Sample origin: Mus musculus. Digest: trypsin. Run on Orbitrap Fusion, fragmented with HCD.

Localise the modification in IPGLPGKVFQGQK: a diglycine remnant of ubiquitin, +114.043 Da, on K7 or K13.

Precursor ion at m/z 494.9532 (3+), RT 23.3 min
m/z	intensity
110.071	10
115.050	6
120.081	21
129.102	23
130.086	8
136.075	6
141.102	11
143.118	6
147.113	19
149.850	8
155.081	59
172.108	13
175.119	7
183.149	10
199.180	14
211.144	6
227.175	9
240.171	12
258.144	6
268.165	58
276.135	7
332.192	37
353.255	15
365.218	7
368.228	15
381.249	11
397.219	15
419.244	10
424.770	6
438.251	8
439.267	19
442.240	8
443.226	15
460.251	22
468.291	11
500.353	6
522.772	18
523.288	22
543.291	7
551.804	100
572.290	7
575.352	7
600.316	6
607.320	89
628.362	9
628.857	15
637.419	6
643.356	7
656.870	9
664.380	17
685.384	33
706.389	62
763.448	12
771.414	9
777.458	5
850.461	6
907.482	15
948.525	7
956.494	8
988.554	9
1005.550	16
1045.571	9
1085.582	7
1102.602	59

The site turns out to be K7: IPGLPGK(+114.04)VFQGQK. K7 accounts for y3 at 332.192, y5 at 607.320 and y6 at 706.389, which K13 cannot do.

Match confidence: 0.99
Explained peaks:
Imm-F 120.081
y1-H2O 129.102
y1-NH3 130.086
y1 147.113
PG internal 155.081
a2 183.149
b2 211.144
a3 240.171
y2-NH3 258.144
b3 268.165
FQ internal 276.135
y3 332.192
a4 353.255
PGLP internal 365.218
b4 381.249
PGK(+114.04) internal 397.219
y4-H2O 442.240
y4-NH3 443.226
y4 460.251
y9-NH3^2+ 543.291
y9^2+ 551.804
y5 607.320
PGK(+114.04)VF internal 643.356
PGLPGK(+114.04) internal 664.380
y12^2+ 685.384
y6 706.389
PGK(+114.04)VFQ internal 771.414
b7 777.458
y7 948.525
y8 1005.550
y9-NH3 1085.582
y9 1102.602